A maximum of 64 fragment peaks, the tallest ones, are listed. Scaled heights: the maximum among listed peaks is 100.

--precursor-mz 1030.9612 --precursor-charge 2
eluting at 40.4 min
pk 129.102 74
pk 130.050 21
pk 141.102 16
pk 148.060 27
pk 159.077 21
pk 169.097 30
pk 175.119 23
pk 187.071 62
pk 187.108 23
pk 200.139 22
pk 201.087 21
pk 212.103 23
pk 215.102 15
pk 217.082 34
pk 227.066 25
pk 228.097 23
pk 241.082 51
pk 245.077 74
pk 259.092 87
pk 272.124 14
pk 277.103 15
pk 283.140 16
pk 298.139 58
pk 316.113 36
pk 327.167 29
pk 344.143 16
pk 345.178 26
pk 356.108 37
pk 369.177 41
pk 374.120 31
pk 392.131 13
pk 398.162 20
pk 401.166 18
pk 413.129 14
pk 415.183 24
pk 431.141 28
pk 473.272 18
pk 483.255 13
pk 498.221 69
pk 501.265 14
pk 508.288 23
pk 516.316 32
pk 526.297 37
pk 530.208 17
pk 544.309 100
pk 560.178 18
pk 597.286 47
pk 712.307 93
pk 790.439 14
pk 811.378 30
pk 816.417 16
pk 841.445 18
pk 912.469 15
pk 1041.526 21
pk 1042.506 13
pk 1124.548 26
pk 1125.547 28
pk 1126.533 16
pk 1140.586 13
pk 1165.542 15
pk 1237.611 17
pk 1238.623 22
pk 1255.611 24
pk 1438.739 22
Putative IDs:
  AKGSTVPAEAEVDVGEEDEE [0.99]
Mods: none
Theoretical neutral mass: 2059.9070 Da
Error: +0.4 ppm
Bond coverage: 10 of 19
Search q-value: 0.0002
Peak annotations: 544.309: b6, 259.092: y2-H2O, 498.221: internal PAEAE, 298.139: internal PAE, 597.286: internal PAEAEV, 369.177: internal PAEA, 526.297: b6-H2O, 316.113: internal GEE, 516.316: a6, 374.120: y3-H2O, 327.167: b4-NH3, 431.141: internal GEED, 148.060: y1, 345.178: internal GSTV, 1255.611: b13, 415.183: internal AEVD, 200.139: b2, 1238.623: b13-H2O M+1, 1041.526: b11, 130.050: y1-H2O, 841.445: b9, 401.166: internal AEAE, 1237.611: b13-H2O, 344.143: internal EVD, 277.103: y2, 912.469: b10, 272.124: internal AEA, 392.131: y3, 1140.586: b12

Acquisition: The sample: material: conidial surface peptides (trypsin shaving); medium: potato dextrose agar. Enzymatic digestion was performed using trypsin. Mass spectrometer: Q Exactive HF.